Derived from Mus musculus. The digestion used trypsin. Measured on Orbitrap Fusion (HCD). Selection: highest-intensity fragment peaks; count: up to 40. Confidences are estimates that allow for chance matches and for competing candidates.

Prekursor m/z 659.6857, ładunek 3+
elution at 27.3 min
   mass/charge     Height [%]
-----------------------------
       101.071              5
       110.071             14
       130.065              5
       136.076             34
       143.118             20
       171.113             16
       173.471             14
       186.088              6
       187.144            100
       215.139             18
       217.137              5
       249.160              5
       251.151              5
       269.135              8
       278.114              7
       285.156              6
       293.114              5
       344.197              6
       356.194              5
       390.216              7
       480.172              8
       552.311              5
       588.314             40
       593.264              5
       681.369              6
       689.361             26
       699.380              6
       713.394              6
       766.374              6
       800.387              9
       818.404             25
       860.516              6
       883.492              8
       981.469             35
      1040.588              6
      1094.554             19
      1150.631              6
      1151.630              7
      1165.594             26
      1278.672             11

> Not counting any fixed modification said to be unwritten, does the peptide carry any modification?
Yes, as follows: a diglycine remnant of ubiquitin on K6.

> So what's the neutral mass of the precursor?
The expression (m/z − 1.00728) × 3 evaluates to 1976.035 Da.

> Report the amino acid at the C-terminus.
Lysine (K)

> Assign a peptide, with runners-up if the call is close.
VANATK[+114.0429]IALYETPTGWK
How sure: 0.99
Could also be: none

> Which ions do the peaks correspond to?
  390.216 y3
  588.314 y5
  689.361 y6
  818.404 y7
  981.469 y8
  1094.554 y9
  1165.594 y10
  1278.672 y11
  171.113 b2
  285.156 b3
  356.194 b4
  699.380 b6
  883.492 b8
  800.387 y7-H2O
  681.369 b6-H2O
  143.118 a2
  186.088 internal AN
  293.114 internal YE
  136.076 Imm-Y

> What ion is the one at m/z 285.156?
m/z 285.156 = b3; the first 3 residues (VAN), charge 1+.